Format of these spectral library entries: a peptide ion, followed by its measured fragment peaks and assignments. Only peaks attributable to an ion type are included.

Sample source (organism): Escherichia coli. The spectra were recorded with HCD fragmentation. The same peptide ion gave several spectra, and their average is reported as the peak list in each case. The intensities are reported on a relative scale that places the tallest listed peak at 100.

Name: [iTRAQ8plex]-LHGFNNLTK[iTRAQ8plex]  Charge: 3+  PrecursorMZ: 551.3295
110.072: 100 imm(H);
278.182: 20 b2^2;
305.212: 28 intact tag;
306.693: 29 b3^2;
380.227: 6 b4^2;
390.303: 5 a1;
418.297: 42 b1;
437.250: 12 b5^2;
451.319: 47 y1;
485.758: 4 b6-NH3^2;
494.272: 14 b6^2;
527.366: 5 a2;
555.358: 7 b2;
612.383: 4 b3
Estimated probability: 99%

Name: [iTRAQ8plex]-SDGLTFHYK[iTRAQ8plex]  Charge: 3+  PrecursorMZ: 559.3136
110.072: 100 imm(H);
136.076: 17 imm(Y);
305.211: 13 intact tag;
376.223: 5 y3^2;
392.243: 5 b1;
451.317: 36 y1;
507.270: 10 b2;
564.292: 11 b3;
614.383: 14 y2;
677.377: 10 b4;
751.437: 7 y3;
760.413: 9 b5-H2O;
778.421: 9 b5
Estimated probability: 99%

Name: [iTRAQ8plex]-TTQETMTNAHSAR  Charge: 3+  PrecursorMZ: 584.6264
101.072: 24 imm(Q);
102.056: 43 imm(E);
104.054: 21 imm(M);
110.072: 87 imm(H);
175.120: 100 y1;
305.214: 70 intact tag;
333.192: 17 y3;
406.258: 18 b1;
453.220: 13 y4-NH3;
470.252: 16 y4;
489.297: 19 b2-H2O;
507.313: 16 b2;
541.292: 13 y5;
607.362: 12 a3;
635.363: 49 b3;
655.327: 44 y6;
756.379: 40 y7;
764.430: 17 b4;
865.455: 15 b5;
887.417: 21 y8
Estimated probability: 99%

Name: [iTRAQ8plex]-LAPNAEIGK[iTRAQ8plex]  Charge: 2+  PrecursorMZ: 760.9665
283.141: 8 APN internal;
305.210: 35 intact tag;
390.299: 15 a1;
412.183: 12 PNAE internal;
418.295: 100 b1;
451.316: 23 y1;
461.339: 10 a2;
489.332: 68 b2;
508.338: 29 y2;
525.270: 4 PNAEI internal;
621.423: 14 y3;
700.431: 5 b4;
732.459: 3 y4-H2O;
750.466: 6 y4;
771.469: 4 b5;
821.504: 4 y5;
872.508: 2 a6;
900.509: 12 b6;
935.544: 3 y6;
1013.593: 5 b7;
1032.599: 39 y7;
1103.635: 17 y8
Estimated probability: 99%

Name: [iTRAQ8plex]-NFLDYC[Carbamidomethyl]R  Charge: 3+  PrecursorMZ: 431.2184
133.044: 15 imm(C(cam));
136.077: 28 imm(Y);
157.108: 2 y1-H2O;
158.094: 11 y1-NH3;
175.120: 34 y1;
251.105: 11 DY-CO internal;
279.098: 2 DY internal;
305.210: 8 intact tag;
318.125: 19 y2-NH3;
335.153: 11 y2;
391.260: 10 a1;
419.255: 100 b1;
498.215: 37 y3;
538.329: 18 a2;
566.325: 19 b2;
613.244: 46 y4;
726.322: 7 y5
Estimated probability: 99%